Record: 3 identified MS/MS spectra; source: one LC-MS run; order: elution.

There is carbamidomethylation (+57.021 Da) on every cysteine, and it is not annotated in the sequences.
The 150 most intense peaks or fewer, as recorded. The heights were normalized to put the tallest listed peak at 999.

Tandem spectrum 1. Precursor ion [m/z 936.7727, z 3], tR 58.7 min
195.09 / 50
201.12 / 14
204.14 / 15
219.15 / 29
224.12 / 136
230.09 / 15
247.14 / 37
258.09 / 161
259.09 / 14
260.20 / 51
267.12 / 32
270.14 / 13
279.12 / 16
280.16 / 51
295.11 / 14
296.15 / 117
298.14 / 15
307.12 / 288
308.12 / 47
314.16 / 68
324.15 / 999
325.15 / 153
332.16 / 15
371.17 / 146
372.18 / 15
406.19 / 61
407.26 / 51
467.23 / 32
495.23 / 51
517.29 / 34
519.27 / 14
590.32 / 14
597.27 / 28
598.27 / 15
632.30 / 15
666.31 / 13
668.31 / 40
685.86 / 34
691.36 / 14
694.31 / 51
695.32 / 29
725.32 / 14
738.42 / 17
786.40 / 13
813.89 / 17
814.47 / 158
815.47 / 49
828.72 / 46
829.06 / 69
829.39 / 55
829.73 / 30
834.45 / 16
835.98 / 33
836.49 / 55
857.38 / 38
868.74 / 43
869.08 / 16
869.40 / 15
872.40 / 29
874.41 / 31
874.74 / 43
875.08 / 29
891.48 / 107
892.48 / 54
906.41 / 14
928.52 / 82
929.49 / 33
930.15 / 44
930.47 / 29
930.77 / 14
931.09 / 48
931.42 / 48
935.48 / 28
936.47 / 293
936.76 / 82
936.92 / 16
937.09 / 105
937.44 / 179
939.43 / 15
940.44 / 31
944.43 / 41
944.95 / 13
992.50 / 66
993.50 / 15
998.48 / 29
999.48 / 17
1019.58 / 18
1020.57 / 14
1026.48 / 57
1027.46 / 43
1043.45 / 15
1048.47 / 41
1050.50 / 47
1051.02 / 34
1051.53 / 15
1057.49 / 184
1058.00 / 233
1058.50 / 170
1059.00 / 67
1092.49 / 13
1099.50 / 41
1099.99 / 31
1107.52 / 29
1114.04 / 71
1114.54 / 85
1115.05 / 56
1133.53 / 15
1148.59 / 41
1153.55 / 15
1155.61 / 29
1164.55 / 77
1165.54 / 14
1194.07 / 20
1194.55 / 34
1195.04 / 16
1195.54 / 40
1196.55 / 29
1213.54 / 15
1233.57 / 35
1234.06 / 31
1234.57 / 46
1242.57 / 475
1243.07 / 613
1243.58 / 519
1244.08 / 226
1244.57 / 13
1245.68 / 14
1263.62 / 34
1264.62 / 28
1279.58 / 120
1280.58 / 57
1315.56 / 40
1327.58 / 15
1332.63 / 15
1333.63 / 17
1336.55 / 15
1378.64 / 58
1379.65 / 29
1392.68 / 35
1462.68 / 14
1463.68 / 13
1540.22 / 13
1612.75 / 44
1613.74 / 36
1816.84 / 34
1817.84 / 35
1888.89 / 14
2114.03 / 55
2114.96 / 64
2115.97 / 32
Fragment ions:
m/z 204.14: y3(2+)
m/z 230.09: internal PC-CO
m/z 258.09: internal PC
m/z 259.09: internal PC isotope
m/z 260.20: y2
m/z 296.15: a2
m/z 298.14: internal PEA
m/z 324.15: b2
m/z 325.15: b2 isotope
m/z 371.17: internal PCL
m/z 372.18: internal PCL isotope
m/z 407.26: y3
m/z 597.27: internal PCLPE
m/z 598.27: internal PCLPE isotope
m/z 666.31: a5
m/z 668.31: internal PCLPEA
m/z 694.31: b5
m/z 695.32: b5 isotope
m/z 828.72: y22(3+)
m/z 829.06: y22(3+) isotope
m/z 829.39: y22(3+) 2nd isotope
m/z 829.73: y22(3+) 3rd isotope
m/z 834.45: y7
m/z 874.41: y23(3+)
m/z 874.74: y23(3+) isotope
m/z 875.08: y23(3+) 2nd isotope
m/z 891.48: y8
m/z 892.48: y8 isotope
m/z 930.77: parent-NH3(3+)
m/z 944.43: y17(2+)
m/z 1019.58: y9
m/z 1048.47: b9
m/z 1057.49: y19(2+)
m/z 1058.00: y19(2+) isotope
m/z 1058.50: y19(2+) 2nd isotope
m/z 1059.00: y19(2+) 3rd isotope
m/z 1114.04: y20(2+)
m/z 1114.54: y20(2+) isotope
m/z 1115.05: y20(2+) 2nd isotope
m/z 1148.59: y10
m/z 1194.07: y21(2+)
m/z 1195.54: b10
m/z 1233.57: y22-H2O(2+)
m/z 1234.06: y22-H2O(2+) isotope
m/z 1234.57: y22-H2O(2+) 2nd isotope
m/z 1242.57: y22(2+)
m/z 1243.07: y22(2+) isotope
m/z 1243.58: y22(2+) 2nd isotope
m/z 1244.08: y22(2+) 3rd isotope
m/z 1263.62: y11
m/z 1264.62: y11 isotope
m/z 1392.68: y12
m/z 1612.75: y14
m/z 1613.74: y14 isotope
m/z 1816.84: y16
m/z 1817.84: y16 isotope
m/z 2114.03: y19
Best candidate: WHPCLPEAGFGYEDEKGGPCIFLK picked at isotope +1
Chance of being right: 99%
Alternative assignments: none found

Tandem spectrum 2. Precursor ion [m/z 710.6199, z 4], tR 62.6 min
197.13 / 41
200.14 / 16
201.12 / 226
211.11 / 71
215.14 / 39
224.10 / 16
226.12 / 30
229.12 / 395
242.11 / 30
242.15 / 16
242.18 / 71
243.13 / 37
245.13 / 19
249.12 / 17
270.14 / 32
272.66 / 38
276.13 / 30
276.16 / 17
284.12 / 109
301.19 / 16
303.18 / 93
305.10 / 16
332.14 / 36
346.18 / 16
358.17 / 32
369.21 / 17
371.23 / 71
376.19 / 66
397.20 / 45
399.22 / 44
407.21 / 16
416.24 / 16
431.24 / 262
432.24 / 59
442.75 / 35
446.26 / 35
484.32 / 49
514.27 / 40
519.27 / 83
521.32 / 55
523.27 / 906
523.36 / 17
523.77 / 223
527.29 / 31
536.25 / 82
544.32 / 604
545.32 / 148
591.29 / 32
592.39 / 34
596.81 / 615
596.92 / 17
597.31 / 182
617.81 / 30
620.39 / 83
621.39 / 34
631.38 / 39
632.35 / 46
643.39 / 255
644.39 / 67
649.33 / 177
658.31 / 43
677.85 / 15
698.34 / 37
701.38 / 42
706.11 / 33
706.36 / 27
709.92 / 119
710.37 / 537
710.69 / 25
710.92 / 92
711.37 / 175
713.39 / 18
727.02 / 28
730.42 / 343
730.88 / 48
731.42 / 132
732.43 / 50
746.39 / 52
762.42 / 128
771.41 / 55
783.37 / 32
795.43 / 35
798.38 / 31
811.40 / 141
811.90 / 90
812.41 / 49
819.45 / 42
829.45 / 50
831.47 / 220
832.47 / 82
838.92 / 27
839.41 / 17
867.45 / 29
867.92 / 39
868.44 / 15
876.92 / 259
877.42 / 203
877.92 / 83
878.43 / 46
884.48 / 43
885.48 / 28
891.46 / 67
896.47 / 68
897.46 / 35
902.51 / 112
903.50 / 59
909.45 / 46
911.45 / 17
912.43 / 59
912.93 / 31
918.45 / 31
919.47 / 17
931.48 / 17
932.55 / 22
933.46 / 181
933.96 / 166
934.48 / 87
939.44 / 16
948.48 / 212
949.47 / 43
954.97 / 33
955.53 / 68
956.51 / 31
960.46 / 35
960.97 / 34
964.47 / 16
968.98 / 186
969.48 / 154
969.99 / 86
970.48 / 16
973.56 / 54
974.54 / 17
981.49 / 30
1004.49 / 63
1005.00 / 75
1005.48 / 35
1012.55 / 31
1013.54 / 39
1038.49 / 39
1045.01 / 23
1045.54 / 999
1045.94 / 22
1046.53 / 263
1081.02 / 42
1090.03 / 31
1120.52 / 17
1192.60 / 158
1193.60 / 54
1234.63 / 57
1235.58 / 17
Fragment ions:
m/z 242.18: b2
m/z 272.66: y4(2+)
m/z 303.18: y2
m/z 371.23: b3
m/z 416.24: y7(2+)
m/z 431.24: y3
m/z 432.24: y3 isotope
m/z 442.75: y8-H2O(2+)
m/z 484.32: b4
m/z 527.29: y4-NH3
m/z 544.32: y4
m/z 545.32: y4 isotope
m/z 631.38: b5
m/z 643.39: y5
m/z 644.39: y5 isotope
m/z 706.11: parent-NH3(4+)
m/z 706.36: parent-NH3(4+) isotope
m/z 710.37: parent(4+)
m/z 713.39: y6-NH3
m/z 730.42: y6
m/z 731.42: y6 isotope
m/z 811.40: b14(2+)
m/z 811.90: b14(2+) isotope
m/z 812.41: b14(2+) 2nd isotope
m/z 819.45: b7
m/z 831.47: y7
m/z 832.47: y7 isotope
m/z 867.92: b15-H2O(2+)
m/z 876.92: b15(2+)
m/z 877.42: b15(2+) isotope
m/z 877.92: b15(2+) 2nd isotope
m/z 878.43: b15(2+) 3rd isotope
m/z 884.48: y8-H2O
m/z 885.48: y8-H2O isotope
m/z 896.47: y16(2+)
m/z 902.51: y8
m/z 932.55: b8
m/z 933.46: b16(2+)
m/z 933.96: b16(2+) isotope
m/z 955.53: y9-H2O
m/z 956.51: y9-NH3
m/z 960.46: b17-NH3(2+)
m/z 960.97: b17-NH3(2+) isotope
m/z 968.98: b17(2+)
m/z 969.48: b17(2+) isotope
m/z 969.99: b17(2+) 2nd isotope
m/z 970.48: b17(2+) 3rd isotope
m/z 973.56: y9
m/z 1004.49: b18(2+)
m/z 1005.00: b18(2+) isotope
m/z 1045.01: y19-H2O(2+)
m/z 1090.03: b20-NH3(2+)
m/z 1234.63: y22(2+)
Best candidate: IKEIFTSLDDDKTDMLAATSVLQQR picked at isotope +1
Chance of being right: 99%
Alternative assignments: none found

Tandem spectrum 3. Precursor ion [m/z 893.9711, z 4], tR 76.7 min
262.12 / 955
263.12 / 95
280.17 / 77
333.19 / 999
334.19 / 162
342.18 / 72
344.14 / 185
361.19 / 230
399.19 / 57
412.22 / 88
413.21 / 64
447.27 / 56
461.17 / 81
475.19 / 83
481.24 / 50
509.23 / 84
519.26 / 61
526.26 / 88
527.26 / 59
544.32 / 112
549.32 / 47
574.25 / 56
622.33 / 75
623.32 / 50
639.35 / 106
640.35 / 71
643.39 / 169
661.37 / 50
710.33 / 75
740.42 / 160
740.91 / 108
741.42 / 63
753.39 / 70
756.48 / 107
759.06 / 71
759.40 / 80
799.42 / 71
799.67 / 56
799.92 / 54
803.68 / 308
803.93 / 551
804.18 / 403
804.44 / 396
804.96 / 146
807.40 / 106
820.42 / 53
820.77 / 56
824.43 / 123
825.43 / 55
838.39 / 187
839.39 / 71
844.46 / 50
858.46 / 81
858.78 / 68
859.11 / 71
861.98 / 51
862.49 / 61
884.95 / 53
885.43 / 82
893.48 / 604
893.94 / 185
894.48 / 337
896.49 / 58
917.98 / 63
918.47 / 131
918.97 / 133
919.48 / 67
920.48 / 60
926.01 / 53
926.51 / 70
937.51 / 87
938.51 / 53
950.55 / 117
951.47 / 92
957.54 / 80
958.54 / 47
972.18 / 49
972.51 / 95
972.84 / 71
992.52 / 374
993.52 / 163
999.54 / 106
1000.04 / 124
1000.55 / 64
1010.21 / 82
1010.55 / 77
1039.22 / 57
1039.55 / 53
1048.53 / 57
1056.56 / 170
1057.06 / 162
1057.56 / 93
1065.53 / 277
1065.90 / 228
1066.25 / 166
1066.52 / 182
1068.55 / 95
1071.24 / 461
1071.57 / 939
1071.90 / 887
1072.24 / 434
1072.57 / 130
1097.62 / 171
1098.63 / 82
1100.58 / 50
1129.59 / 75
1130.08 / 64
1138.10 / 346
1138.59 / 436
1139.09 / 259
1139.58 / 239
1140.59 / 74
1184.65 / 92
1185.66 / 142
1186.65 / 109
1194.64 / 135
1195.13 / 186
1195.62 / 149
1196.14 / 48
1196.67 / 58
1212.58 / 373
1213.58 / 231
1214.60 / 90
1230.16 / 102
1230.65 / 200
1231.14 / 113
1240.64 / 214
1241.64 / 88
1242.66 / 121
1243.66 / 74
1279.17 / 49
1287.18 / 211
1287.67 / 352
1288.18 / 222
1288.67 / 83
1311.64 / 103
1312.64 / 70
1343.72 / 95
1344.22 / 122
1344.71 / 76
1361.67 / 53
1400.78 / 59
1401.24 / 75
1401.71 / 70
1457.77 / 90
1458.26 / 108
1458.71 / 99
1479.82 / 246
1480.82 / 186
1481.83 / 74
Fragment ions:
m/z 262.12: b3
m/z 263.12: b3 isotope
m/z 333.19: a4
m/z 334.19: a4 isotope
m/z 342.18: internal INN
m/z 361.19: b4
m/z 412.22: internal PSIN
m/z 413.21: internal NLNA
m/z 447.27: y7(2+)
m/z 519.26: internal FQDK
m/z 526.26: internal PSINN
m/z 527.26: b6-H2O
m/z 544.32: y4
m/z 549.32: y9(2+)
m/z 639.35: internal PSINNL
m/z 640.35: internal PSINNL isotope
m/z 643.39: y5
m/z 740.42: y12(2+)
m/z 756.48: y6
m/z 759.06: y18(3+)
m/z 759.40: y18(3+) isotope
m/z 858.46: y21(3+)
m/z 861.98: y14(2+)
m/z 862.49: y14(2+) isotope
m/z 926.01: y15(2+)
m/z 926.51: y15(2+) isotope
m/z 950.55: y8
m/z 972.18: y24(3+)
m/z 972.51: y24(3+) isotope
m/z 972.84: y24(3+) 2nd isotope
m/z 999.54: b10
m/z 1000.55: b10 isotope
m/z 1056.56: y17(2+)
m/z 1057.06: y17(2+) isotope
m/z 1057.56: y17(2+) 2nd isotope
m/z 1071.24: y27(3+)
m/z 1071.57: y27(3+) isotope
m/z 1071.90: y27(3+) 2nd isotope
m/z 1072.24: y27(3+) 3rd isotope
m/z 1097.62: y9
m/z 1098.63: y9 isotope
m/z 1129.59: y18-NH3(2+)
m/z 1138.10: y18(2+)
m/z 1138.59: y18(2+) isotope
m/z 1139.09: y18(2+) 2nd isotope
m/z 1139.58: y18(2+) 3rd isotope
m/z 1194.64: y19(2+)
m/z 1195.13: y19(2+) isotope
m/z 1196.67: y10
m/z 1230.16: y20(2+)
m/z 1230.65: y20(2+) isotope
m/z 1231.14: y20(2+) 2nd isotope
m/z 1287.18: y21(2+)
m/z 1287.67: y21(2+) isotope
m/z 1288.18: y21(2+) 2nd isotope
m/z 1288.67: y21(2+) 3rd isotope
m/z 1311.64: b23(2+)
m/z 1343.72: y22(2+)
m/z 1344.22: y22(2+) isotope
m/z 1457.77: y24(2+)
m/z 1458.26: y24(2+) isotope
m/z 1479.82: y12
m/z 1480.82: y12 isotope
m/z 1481.83: y12 2nd isotope
Best candidate: FGGVPSINNLNAIYNFQDKPWVFGHLVQLQR picked at isotope +1
Chance of being right: 85%
Alternative assignments: FGGVPSINN[+0.9840]LNAIYNFQDKPWVFGHLVQLQR (confidence 5%)

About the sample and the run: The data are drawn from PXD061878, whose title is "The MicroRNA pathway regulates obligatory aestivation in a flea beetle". The sample is from Psylliodes chrysocephalus. Sample conditions: material: whole body, adult females (pool of 4). The protease here was trypsin. These are HCD spectra acquired on Q Exactive.